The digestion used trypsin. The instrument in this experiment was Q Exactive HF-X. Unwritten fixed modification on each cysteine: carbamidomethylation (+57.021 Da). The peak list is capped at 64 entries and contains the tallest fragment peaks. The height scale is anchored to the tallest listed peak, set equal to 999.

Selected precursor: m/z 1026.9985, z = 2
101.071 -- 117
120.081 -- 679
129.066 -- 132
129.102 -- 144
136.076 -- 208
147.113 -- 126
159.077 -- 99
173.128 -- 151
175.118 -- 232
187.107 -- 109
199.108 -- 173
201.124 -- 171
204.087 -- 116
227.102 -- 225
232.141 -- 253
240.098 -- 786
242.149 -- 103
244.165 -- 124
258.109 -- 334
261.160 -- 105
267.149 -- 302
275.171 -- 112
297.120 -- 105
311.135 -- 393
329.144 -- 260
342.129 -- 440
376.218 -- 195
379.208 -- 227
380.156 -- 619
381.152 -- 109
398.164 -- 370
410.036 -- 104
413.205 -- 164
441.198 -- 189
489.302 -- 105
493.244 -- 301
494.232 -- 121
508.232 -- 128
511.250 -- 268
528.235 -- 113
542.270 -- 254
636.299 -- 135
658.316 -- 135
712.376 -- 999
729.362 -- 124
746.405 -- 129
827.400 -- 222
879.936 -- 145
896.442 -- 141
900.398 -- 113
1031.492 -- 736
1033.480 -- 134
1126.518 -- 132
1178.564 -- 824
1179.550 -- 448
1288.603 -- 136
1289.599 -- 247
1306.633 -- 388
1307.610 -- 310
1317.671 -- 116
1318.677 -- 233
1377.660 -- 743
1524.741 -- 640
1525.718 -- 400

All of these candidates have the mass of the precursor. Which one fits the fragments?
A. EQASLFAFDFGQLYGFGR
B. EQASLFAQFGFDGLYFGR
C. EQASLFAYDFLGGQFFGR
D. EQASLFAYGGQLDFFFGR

Answer: B
Totals of matched b and y ions: 9 for A, 13 for B, 8 for C and 8 for D.

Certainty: confident, 99%
Labelled peaks: y1 175.118; y2 232.141; y3 379.208; y4 542.270; y6 712.376; y7 827.400; y9 1031.492; y10 1178.564; y11 1306.633; y12 1377.660; y13 1524.741; b2 258.109; b3 329.144; y11-H2O 1288.603; y11-NH3 1289.599; b2-H2O 240.098; b3-H2O 311.135; b4-H2O 398.164; b5-H2O 511.250; b6-H2O 658.316; b7-H2O 729.362; AS internal 159.077; SL-CO internal 173.128; SL internal 201.124; LF internal 261.160; imm Q 101.071; imm F 120.081; imm Y 136.076